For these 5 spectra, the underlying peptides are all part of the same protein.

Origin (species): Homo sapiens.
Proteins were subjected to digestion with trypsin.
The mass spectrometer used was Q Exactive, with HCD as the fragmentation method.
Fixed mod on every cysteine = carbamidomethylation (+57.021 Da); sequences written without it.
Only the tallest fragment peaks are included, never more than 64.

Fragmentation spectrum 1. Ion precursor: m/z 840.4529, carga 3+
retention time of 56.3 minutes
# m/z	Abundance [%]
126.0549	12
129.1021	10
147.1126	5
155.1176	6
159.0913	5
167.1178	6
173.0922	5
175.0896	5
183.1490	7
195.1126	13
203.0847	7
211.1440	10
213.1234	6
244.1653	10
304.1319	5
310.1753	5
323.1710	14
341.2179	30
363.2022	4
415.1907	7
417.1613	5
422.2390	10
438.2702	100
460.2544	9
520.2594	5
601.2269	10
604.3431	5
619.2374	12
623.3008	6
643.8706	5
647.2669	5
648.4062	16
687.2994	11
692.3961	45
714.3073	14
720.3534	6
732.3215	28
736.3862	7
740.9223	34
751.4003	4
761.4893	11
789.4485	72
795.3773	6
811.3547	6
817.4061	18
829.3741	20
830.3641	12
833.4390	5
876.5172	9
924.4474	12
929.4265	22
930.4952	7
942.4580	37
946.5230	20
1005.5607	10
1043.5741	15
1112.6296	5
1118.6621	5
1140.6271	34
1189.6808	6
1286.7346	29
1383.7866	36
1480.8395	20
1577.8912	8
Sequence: MATAEDLPLPPPPALEDLPLPPPK, near certain
Identified fragments: y(1) at 147.1126, y(2) at 244.1653, y(3) at 341.2179, y(4) at 438.2702, y(6) at 648.4062, y(7) at 761.4893, y(8) at 876.5172, y(9) at 1005.5607, y(11) at 1189.6808, y(12) at 1286.7346, y(12)^2 at 643.8706, y(13) at 1383.7866, y(13)^2 at 692.3961, y(14) at 1480.8395, y(14)^2 at 740.9223, y(15) at 1577.8912, y(15)^2 at 789.4485, b(2) at 203.0847, b(3) at 304.1319, b(6) at 619.2374, b(7) at 732.3215, b(8) at 829.3741, b(9) at 942.4580, y(1)-H2O at 129.1021, b(6)-H2O at 601.2269, b(7)-H2O at 714.3073, b(9)-H2O at 924.4474, a(2) at 175.0896, int PP-CO at 167.1178, int AT at 173.0922, int LP-CO at 183.1490, int PP at 195.1126, int LP at 211.1440, int PPPA at 363.2022, int TAED at 417.1613, int PPPPA at 460.2544, int PPALED at 623.3008

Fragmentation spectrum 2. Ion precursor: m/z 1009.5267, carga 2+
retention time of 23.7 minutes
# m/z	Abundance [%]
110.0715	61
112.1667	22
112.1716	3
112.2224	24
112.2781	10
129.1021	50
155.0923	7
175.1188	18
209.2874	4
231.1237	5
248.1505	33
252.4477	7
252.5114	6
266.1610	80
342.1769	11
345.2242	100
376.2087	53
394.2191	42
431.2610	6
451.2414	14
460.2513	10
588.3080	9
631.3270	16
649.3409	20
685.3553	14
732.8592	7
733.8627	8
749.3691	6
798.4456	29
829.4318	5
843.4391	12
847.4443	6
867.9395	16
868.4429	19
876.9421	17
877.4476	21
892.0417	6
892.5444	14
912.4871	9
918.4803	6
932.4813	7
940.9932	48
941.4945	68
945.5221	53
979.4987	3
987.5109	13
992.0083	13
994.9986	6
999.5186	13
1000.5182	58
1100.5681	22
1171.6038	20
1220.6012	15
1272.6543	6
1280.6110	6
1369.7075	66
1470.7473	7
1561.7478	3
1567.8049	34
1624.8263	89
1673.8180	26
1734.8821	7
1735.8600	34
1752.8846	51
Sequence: HKQGPTPTATSNPIQDGLR, near certain
Identified fragments: y(1) at 175.1188, y(3) at 345.2242, y(4) at 460.2513, y(5) at 588.3080, y(7) at 798.4456, y(8) at 912.4871, y(9) at 999.5186, y(10) at 1100.5681, y(11) at 1171.6038, y(12) at 1272.6543, y(13) at 1369.7075, y(13)^2 at 685.3553, y(14) at 1470.7473, y(15) at 1567.8049, y(16) at 1624.8263, y(17) at 1752.8846, y(17)^2 at 876.9421, y(18)^2 at 940.9932, b(2) at 266.1610, b(3) at 394.2191, b(4) at 451.2414, b(6) at 649.3409, b(8) at 847.4443, b(9) at 918.4803, b(12) at 1220.6012, b(16) at 1673.8180, y(17)-H2O at 1734.8821, y(17)-NH3 at 1735.8600, y(17)-H2O^2 at 867.9395, y(18)-NH3^2 at 932.4813, b(2)-H2O at 248.1505, b(3)-H2O at 376.2087, b(6)-H2O at 631.3270, b(8)-H2O at 829.4318, p-H2O^2 at 1000.5182, imm(H) at 110.0715, y(17)-H2O^2+i at 868.4429, y(17)^2+i at 877.4476, y(18)^2+i at 941.4945

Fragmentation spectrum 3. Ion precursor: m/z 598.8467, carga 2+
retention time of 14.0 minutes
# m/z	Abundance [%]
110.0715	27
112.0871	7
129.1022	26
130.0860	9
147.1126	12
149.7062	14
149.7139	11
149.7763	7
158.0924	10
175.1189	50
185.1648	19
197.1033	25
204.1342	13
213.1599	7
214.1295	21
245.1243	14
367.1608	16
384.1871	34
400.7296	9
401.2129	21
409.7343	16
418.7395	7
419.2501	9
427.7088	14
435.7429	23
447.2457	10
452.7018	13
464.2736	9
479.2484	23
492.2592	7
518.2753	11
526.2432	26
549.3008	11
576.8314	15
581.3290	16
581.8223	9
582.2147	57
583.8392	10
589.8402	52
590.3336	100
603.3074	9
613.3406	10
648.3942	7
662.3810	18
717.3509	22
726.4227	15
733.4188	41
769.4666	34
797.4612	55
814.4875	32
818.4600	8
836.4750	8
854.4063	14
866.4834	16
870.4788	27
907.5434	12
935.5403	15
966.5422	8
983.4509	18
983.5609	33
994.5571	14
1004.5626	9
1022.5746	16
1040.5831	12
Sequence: GRLHALTSVSR, near certain
Identified fragments: y(1) at 175.1189, y(5) at 549.3008, y(6) at 662.3810, y(7) at 733.4188, y(8) at 870.4788, y(8)^2 at 435.7429, y(9) at 983.5609, b(2) at 214.1295, b(4) at 464.2736, b(6) at 648.3942, b(8) at 836.4750, b(8)^2 at 418.7395, b(9) at 935.5403, b(10) at 1022.5746, y(1)-NH3 at 158.0924, y(2)-NH3 at 245.1243, y(9)-NH3 at 966.5422, b(2)-NH3 at 197.1033, b(4)-NH3 at 447.2457, b(8)-H2O at 818.4600, b(8)-H2O^2 at 409.7343, b(10)-H2O at 1004.5626, a(9) at 907.5434, p-H2O^2 at 589.8402, p-NH3^2 at 590.3336, imm(H) at 110.0715, imm(R-NH3) at 112.0871

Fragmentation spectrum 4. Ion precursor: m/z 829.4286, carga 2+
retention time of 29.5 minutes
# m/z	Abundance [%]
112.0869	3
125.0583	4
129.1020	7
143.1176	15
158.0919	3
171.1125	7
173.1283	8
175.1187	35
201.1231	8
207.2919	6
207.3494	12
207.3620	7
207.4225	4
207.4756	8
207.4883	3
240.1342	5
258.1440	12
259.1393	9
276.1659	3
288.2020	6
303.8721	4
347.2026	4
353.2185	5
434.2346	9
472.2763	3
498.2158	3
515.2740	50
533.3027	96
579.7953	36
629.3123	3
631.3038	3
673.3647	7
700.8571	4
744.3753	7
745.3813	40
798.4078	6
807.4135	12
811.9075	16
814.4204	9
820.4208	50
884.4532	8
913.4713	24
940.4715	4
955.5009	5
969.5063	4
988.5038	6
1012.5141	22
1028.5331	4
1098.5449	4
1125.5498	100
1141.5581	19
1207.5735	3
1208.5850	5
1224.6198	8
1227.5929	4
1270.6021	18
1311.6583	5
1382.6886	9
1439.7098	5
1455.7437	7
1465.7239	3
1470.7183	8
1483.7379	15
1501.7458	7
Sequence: GISLEEGARPDVSATR, near certain
Identified fragments: y(1) at 175.1187, y(2) at 276.1659, y(3) at 347.2026, y(4) at 434.2346, y(5) at 533.3027, y(7) at 745.3813, y(10)^2 at 515.2740, y(11)^2 at 579.7953, y(13)^2 at 700.8571, y(14)^2 at 744.3753, b(2) at 171.1125, b(3) at 258.1440, b(6) at 629.3123, b(9) at 913.4713, b(11) at 1125.5498, b(12) at 1224.6198, b(13) at 1311.6583, b(14) at 1382.6886, b(15) at 1483.7379, y(1)-NH3 at 158.0919, y(2)-NH3 at 259.1393, y(6)-NH3 at 631.3038, y(8)-NH3 at 884.4532, y(9)-NH3 at 955.5009, y(10)-NH3 at 1012.5141, y(11)-NH3 at 1141.5581, y(12)-NH3 at 1270.6021, y(14)-NH3 at 1470.7183, b(3)-H2O at 240.1342, b(4)-H2O at 353.2185, b(15)-H2O at 1465.7239, a(2) at 143.1176, a(15) at 1455.7437, p-H2O^2 at 820.4208, int IS-CO at 173.1283, int IS at 201.1231, imm(R-NH3) at 112.0869

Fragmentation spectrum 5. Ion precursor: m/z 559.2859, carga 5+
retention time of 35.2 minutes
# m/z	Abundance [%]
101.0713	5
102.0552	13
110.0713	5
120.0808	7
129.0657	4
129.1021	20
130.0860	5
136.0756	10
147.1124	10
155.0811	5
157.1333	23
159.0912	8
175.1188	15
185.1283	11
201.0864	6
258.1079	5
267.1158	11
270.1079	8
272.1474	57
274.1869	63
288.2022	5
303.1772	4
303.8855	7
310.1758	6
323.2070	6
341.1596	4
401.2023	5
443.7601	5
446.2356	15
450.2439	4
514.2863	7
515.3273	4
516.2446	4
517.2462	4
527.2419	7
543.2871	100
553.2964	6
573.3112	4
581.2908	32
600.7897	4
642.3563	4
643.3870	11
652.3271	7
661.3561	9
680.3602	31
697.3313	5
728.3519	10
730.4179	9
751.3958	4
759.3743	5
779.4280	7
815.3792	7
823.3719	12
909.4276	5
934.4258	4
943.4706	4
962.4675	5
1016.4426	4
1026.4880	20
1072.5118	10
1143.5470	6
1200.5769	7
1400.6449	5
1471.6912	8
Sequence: ALDTLKGDEEAGAEAPPKEEVVPGDVR, near certain
Identified fragments: y(1) at 175.1188, y(2) at 274.1869, y(4) at 446.2356, y(5) at 543.2871, y(5)^2 at 272.1474, y(6) at 642.3563, y(12)^2 at 661.3561, b(2) at 185.1283, b(4) at 401.2023, b(5) at 514.2863, b(9) at 943.4706, b(10) at 1072.5118, b(11) at 1143.5470, b(12) at 1200.5769, b(12)^2 at 600.7897, b(14) at 1400.6449, b(15) at 1471.6912, b(20)^2 at 1026.4880, a(2) at 157.1333, int AG-CO at 101.0713, int AG at 129.0657, int PG at 155.0811, int EA at 201.0864, int EAG at 258.1079, int PGD at 270.1079, int PPK at 323.2070, int PPKEE at 581.2908, int PPKEEV at 680.3602, imm(E) at 102.0552

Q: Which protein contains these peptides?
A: Xin actin-binding repeat-containing protein 1 (XIRP1, Q702N8).